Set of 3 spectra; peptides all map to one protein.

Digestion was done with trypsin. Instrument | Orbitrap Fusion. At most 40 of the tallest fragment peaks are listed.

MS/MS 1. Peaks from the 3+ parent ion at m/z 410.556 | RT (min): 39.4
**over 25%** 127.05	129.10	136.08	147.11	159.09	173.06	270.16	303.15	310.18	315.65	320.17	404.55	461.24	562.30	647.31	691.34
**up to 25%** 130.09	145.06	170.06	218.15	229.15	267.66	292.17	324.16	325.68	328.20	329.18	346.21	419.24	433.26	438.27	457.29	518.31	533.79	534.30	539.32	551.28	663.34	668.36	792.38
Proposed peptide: YRIEETKYK
Probability: 99%
What each peak is: 129.10 = y1-18, 130.09 = y1-17, 136.08 = imm. Y, 147.11 = y1, 270.16 = y4(2+), 292.17 = y2-18, 303.15 = b2-17, 310.18 = y2, 320.17 = b2, 325.68 = y5-18(2+), 404.55 = parent-18(3+), 433.26 = b3, 438.27 = y3, 533.79 = y8(2+), 534.30 = a4, 539.32 = y4, 562.30 = b4, 663.34 = a5, 668.36 = y5, 691.34 = b5, 792.38 = b6

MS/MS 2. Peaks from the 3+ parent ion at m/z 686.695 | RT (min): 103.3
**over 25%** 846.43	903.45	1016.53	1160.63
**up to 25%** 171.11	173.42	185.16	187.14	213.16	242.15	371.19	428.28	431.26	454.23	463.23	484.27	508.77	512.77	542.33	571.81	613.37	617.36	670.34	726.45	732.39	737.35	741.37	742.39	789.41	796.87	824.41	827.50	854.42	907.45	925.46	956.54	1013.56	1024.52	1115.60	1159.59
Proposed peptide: AVAELADATTVIGGGDSVNAVK
Probability: 99%
What each peak is: 171.11 = b2, 242.15 = b3, 371.19 = b4, 431.26 = y4, 484.27 = b5, 508.77 = y11(2+), 617.36 = y6, 670.34 = b7, 732.39 = y7, 741.37 = b8, 789.41 = y8, 824.41 = b9-18, 846.43 = y9, 903.45 = y10, 925.46 = b10-18, 1016.53 = y11, 1024.52 = b11-18, 1115.60 = y12
Probably co-isolated: LVFGETIANPALK/2 at m/z 686.90, with 213.16 = b2, 428.28 = y4, 542.33 = y5, 613.37 = y6, 726.45 = y7, 827.50 = y8, 956.54 = y9, 1013.56 = y10, 1160.63 = y11

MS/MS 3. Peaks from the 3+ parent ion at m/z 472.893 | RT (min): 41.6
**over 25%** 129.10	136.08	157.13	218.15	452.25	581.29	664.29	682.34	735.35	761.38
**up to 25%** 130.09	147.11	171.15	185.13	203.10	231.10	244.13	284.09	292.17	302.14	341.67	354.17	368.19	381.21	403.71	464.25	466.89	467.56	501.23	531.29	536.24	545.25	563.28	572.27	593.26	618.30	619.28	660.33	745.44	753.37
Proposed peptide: YKEGDAATEAYAK
Probability: 99%
What each peak is: 129.10 = y1-18, 130.09 = y1-17, 136.08 = imm. Y, 147.11 = y1, 203.10 = internal-TE-28, 218.15 = y2, 231.10 = internal-TE, 244.13 = internal-AAT, 292.17 = b2, 302.14 = internal-ATE, 341.67 = y6(2+), 368.19 = y7-18(2+), 381.21 = y3, 403.71 = y8-18(2+), 452.25 = y4, 466.89 = parent-18(3+), 563.28 = y5-18, 581.29 = y5, 593.26 = b5, 618.30 = y12-18(2+), 664.29 = b6, 682.34 = y6, 753.37 = y7

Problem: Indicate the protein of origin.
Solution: Phosphoglycerate kinase (pgk, C0CYP0, [Clostridium] asparagiforme).

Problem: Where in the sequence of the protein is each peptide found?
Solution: YRIEETKYK (123-131), YKEGDAATEAYAK (130-142), AVAELADATTVIGGGDSVNAVK (348-369).

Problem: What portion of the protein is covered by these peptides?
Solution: Of the 405 residues in the protein, the peptides cover 42, or 10%.